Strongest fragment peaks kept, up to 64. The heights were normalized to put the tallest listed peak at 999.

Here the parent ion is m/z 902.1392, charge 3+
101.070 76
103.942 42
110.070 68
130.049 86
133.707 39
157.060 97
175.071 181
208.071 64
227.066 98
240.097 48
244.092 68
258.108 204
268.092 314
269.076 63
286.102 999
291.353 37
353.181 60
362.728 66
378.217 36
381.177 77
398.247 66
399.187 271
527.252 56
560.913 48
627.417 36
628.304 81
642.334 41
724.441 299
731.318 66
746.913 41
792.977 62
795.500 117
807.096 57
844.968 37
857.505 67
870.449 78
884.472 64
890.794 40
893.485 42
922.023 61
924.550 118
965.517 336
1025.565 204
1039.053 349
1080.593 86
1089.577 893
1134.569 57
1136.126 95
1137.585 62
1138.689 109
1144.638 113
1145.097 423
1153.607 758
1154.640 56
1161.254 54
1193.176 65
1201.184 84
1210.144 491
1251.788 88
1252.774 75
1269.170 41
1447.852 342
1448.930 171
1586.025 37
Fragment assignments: 286.102 b2 | 1089.577 y19++ | 1153.607 y20++ | 1210.144 y21++ | 1145.097 y20-NH3++ | 1039.053 y18++ | 1447.852 y13 | 965.517 y17++ | 268.092 b2-H2O | 724.441 y6 | 399.187 b3 | 258.108 a2 | 1025.565 y9 | 130.049 a1 | 1080.593 y19-H2O++ | 628.304 b5 | 381.177 b3-H2O | 101.070 imm Q | 110.070 imm H | 362.728 y6++ | 398.247 y7++ | 269.076 b2-NH3 | 792.977 y14++ | 922.023 y16++ | 807.096 y21+++ | 527.252 b4
Ranking:
* (ac)-DQLQTFSEEHPVLLTEAPLNPRK [99%]
Modified residues: acetylation on the N-terminus
Elemental formula: C120H190N32O39
Calculated monoisotopic mass: 2703.3868 Da
Neutral mass: 2703.396 Da
Order not fixed by the main ion series: D1-Q2, P11-L14, T15-E16, P18-K23

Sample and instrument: Material from Homo sapiens was analysed. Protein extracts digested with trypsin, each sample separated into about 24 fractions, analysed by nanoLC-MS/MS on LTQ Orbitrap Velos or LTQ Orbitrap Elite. The digesting enzyme was trypsin. Which fragmentation method? HCD.